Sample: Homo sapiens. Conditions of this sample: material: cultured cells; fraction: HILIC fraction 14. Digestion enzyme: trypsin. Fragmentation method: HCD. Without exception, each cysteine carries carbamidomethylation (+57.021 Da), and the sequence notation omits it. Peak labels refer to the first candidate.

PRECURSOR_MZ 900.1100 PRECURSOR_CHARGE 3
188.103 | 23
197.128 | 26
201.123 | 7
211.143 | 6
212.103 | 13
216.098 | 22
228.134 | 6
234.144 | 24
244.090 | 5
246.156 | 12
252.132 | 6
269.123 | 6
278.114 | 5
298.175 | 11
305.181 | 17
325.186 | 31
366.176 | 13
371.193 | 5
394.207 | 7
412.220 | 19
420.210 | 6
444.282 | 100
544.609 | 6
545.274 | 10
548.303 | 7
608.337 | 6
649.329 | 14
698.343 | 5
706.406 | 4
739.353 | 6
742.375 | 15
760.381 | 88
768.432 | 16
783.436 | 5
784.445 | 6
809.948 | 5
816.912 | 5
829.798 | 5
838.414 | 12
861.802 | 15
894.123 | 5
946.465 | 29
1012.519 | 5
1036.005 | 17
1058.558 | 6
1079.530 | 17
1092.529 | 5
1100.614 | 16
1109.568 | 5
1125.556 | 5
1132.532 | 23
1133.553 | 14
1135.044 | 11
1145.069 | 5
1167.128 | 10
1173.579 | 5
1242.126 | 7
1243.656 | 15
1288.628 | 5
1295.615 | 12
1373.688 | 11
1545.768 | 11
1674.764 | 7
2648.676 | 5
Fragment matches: 188.103 a2; 216.098 b2; 298.175 internal TPV; 305.181 y3; 325.186 internal PVQ; 371.193 internal SPVS; 394.207 b4-H2O; 412.220 b4; 420.210 y4; 548.303 y5; 608.337 internal PVQSPV; 742.375 y7-H2O; 760.381 y7; 946.465 y8; 1036.005 y18++; 1079.530 y19++; 1132.532 y9; 1135.044 y20-NH3++; 1373.688 y11; 1674.764 y14
What it could be:
- NTPVQSPVSLGEDLQWWPDKDGTK with an M+1 precursor - probable, 85%
- something unlisted - outside chance, 15%
Elemental formula: C120H181N31O40; Calculated monoisotopic mass: 2696.3082 Da; Explained intensity: 44%; Source protein: E3 ubiquitin-protein ligase UBR5 (UBR5, O95071); Location: 347-370